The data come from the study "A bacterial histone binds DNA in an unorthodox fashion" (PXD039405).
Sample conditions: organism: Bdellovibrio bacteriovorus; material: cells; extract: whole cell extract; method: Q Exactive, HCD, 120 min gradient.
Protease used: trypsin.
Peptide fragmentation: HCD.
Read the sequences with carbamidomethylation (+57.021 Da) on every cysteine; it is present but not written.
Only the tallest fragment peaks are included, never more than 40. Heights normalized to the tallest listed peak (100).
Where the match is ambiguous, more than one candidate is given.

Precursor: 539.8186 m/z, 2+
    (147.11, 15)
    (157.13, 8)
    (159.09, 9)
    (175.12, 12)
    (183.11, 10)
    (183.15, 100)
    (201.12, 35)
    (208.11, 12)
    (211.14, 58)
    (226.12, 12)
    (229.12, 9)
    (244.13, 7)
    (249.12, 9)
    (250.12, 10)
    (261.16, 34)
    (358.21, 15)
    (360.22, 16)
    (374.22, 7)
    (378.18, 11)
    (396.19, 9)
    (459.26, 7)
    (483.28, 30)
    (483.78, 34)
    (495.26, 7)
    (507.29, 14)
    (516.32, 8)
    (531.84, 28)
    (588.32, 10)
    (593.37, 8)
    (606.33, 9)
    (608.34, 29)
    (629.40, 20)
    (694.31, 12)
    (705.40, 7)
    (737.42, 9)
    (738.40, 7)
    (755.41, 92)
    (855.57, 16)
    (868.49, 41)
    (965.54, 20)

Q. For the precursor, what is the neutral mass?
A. The value is 1077.623 Da, the product of (m/z − 1.00728) and 2.

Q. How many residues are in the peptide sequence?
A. Residue count: 9.

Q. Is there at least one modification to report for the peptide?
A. None to report.

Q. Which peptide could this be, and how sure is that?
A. IPIFTFVNK
Match confidence: 99%
Alternative assignments: none close

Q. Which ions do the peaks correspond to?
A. {"147.11": "y1", "183.15": "a2", "211.14": "b2", "244.13": "y2-NH3", "249.12": "int FT", "261.16": "y2", "358.21": "int PIF", "360.22": "y3", "396.19": "int FTF", "459.26": "int PIFT", "483.28": "y8²⁺", "483.78": "y8²⁺+i", "495.26": "int FTFV", "507.29": "y4", "606.33": "int PIFTF", "608.34": "y5", "705.40": "int PIFTFV", "755.41": "y6", "868.49": "y7", "965.54": "y8"}